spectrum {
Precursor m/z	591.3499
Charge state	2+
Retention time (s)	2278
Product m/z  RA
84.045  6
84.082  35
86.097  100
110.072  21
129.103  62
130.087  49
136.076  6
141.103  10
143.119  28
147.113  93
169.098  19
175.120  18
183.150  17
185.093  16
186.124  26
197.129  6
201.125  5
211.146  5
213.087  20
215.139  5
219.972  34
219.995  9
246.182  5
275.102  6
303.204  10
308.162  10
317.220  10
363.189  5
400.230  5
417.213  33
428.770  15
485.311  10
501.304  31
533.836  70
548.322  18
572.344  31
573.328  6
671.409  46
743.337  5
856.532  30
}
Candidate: DPLK(cam)VAPTGVK - probable, 90%
Calculated monoisotopic mass: 1180.6816 Da; Precursor error: +3.1 ppm; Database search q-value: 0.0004; Taxon: Drosophila melanogaster; Observed mass: 1180.685 Da; Order not fixed by the main ion series: P7-T8
Assignments:
ion	m/z
K-17 immonium	84.08
L/I immonium	86.10
y1-18	129.10
y1-17	130.09
int(AP-28)	141.10
y1	147.11
int(AP)	169.10
int(PL-28)	183.15
a2	185.09
int(PL)	211.15
b2	213.09
y2	246.18
y3	303.20
b3-18	308.16
y8(2+)	428.77
y9(2+)	485.31
y5	501.30
y10(2+)	533.84
y6	572.34
y7	671.41
y8	856.53

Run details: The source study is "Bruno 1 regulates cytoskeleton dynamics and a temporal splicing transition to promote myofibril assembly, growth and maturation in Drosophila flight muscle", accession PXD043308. The sample was prepared from Drosophila melanogaster. Recorded for this sample: material: flight muscle. Enzyme used for proteolysis: trypsin. Instrument = Q Exactive HF; fragmentation = HCD.